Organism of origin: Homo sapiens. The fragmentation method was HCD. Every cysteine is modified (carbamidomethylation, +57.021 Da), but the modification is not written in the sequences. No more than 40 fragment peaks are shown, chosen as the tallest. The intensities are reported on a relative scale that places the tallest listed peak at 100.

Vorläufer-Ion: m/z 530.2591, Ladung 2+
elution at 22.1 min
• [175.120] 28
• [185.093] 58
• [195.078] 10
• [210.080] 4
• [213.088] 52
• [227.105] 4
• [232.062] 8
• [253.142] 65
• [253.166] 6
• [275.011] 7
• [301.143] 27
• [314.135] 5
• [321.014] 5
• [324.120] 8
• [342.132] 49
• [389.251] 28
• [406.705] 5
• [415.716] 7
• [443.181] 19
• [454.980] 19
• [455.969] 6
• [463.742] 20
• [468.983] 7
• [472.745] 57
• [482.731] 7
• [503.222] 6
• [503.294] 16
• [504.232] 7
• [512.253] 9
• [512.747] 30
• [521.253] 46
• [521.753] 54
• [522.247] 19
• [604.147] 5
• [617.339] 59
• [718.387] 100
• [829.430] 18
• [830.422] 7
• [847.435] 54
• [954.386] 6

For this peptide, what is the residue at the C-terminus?
Arginine (R)

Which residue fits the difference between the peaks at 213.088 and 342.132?
They sit 129.044 apart, and that matches glutamate (E) (residue mass 129.043).

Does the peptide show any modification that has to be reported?
None.

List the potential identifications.
DPETNNTIR, probability 0.99

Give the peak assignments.
* 718.387 = y(6)
* 617.339 = y(5)
* 185.093 = a(2)
* 472.745 = y(8)++
* 847.435 = y(7)
* 521.753 = p-NH3++
* 213.088 = b(2)
* 342.132 = b(3)
* 521.253 = p-H2O++
* 389.251 = y(3)
* 175.120 = y(1)
* 463.742 = y(8)-H2O++
* 443.181 = b(4)
* 829.430 = y(7)-H2O
* 503.294 = y(4)
* 195.078 = b(2)-H2O
* 324.120 = b(3)-H2O
* 314.135 = a(3)
* 227.105 = int PE

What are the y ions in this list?
y1, y3, y4, y5, y6, y7 and y8.

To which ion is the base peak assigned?
That's y(6) at m/z 718.387, in other words the last 6 residues (TNNTIR), charge 1+.

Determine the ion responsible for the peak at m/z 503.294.
The signal at m/z 503.294 is annotated y(4): the last 4 residues (NTIR), charge 1+.